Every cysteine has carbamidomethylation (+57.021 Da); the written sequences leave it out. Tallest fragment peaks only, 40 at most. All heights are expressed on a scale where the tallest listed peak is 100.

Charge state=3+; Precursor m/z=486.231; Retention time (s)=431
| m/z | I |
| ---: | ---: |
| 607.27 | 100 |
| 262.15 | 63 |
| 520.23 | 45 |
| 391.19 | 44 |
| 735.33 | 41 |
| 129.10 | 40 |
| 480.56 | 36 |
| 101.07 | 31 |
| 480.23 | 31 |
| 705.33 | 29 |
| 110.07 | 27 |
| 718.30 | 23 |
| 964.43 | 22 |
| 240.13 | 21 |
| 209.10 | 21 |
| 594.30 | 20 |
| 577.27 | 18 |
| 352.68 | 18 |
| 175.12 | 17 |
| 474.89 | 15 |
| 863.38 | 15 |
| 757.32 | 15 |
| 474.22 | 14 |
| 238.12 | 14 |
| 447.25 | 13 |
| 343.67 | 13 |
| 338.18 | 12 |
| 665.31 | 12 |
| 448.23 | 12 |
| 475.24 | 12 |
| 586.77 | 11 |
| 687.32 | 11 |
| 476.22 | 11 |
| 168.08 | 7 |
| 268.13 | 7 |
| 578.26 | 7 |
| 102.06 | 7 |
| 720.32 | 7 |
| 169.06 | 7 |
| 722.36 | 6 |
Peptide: QGVAHTQQSEESR (99%)
PTMs: none
Elemental formula: C57H93N21O24
Monoisotopic mass: 1455.6702 Da
Matched intensity: 79%
Peak annotations:
a1+: 101.07
immonium E: 102.06
immonium H: 110.07
b2-H2O+: 168.08
b2-NH3+: 169.06
y1+: 175.12
AH internal: 209.10
b5-H2O++: 238.12
y2+: 262.15
b3-NH3+: 268.13
b4-H2O+: 338.18
b7-H2O++: 352.68
y3+: 391.19
b5-H2O+: 475.24
b5-NH3+: 476.22
precursor-H2O+++: 480.23
precursor-H2O+++ M+1: 480.56
y4+: 520.23
b6-NH3+: 577.27
y10++: 586.77
b6+: 594.30
y5+: 607.27
b7-NH3+: 705.33
y6-NH3+: 718.30
b7+: 722.36
y6+: 735.33
y7+: 863.38
y8+: 964.43

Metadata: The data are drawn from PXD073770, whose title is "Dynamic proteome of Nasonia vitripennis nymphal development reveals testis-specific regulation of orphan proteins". The sample was prepared from Nasonia vitripennis. The peptides result from digestion with trypsin. MS used: Q Exactive HF.